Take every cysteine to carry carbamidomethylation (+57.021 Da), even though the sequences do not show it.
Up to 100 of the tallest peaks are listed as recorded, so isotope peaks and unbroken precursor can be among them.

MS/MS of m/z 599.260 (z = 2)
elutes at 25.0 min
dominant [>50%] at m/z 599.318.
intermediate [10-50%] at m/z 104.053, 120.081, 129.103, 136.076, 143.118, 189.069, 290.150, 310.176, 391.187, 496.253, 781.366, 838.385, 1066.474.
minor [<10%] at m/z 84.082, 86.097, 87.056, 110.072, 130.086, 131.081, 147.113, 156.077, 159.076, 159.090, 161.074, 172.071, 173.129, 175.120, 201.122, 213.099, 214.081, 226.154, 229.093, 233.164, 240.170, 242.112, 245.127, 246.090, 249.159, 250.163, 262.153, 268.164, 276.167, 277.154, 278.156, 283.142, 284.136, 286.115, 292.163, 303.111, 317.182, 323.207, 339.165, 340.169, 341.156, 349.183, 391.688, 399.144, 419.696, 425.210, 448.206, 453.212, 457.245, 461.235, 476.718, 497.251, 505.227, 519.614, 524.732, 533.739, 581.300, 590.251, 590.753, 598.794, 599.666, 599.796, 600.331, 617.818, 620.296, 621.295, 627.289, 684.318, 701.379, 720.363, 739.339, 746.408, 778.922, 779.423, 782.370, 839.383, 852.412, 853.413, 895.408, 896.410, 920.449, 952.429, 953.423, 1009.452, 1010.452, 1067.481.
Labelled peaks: 104.053 imm M | 781.366 y7 | 1066.474 y12 | 496.253 y4 | 391.187 y7++ | 120.081 imm F | 838.385 y8 | 189.069 b2 | 349.183 y3 | 1009.452 y11 | 1067.481 y12 13C | 782.370 y7 13C | 895.408 y9 | 952.429 y10 | 175.120 y1 | 246.090 b3 | 391.688 y7++ 13C | 684.318 y6 | 229.093 internal GGGG | 627.289 y5 | 245.127 y2-NH3 | 419.696 y8++ | 399.144 b6-H2O | 590.251 p-H2O++ | 1010.452 y11 13C | 262.153 y2 | 839.383 y8 13C | 590.753 p-H2O++ 13C | 505.227 y11++ | 161.074 a2 | 303.111 b4 | 896.410 y9 13C | 524.732 y12-H2O++ | 172.071 internal GGG | 448.206 y9++ | 533.739 y12++ | 476.718 y10++
ID: MGGGGGPGMFSSR
Reliability: very strong
Mods: none | Theoretical neutral mass: 1196.5067 Da | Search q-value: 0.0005 | Protein: RRM domain-containing protein (PSYICH_LOCUS14638, A0A9P0D8Q2) | Position in protein: 210-222

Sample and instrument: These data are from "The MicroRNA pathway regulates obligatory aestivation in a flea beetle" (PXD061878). Sample: Psylliodes chrysocephalus. Experimental condition: material: whole body, adult females (pool of 4). Proteolysis: trypsin. MS2 spectra: HCD, acquired on Q Exactive.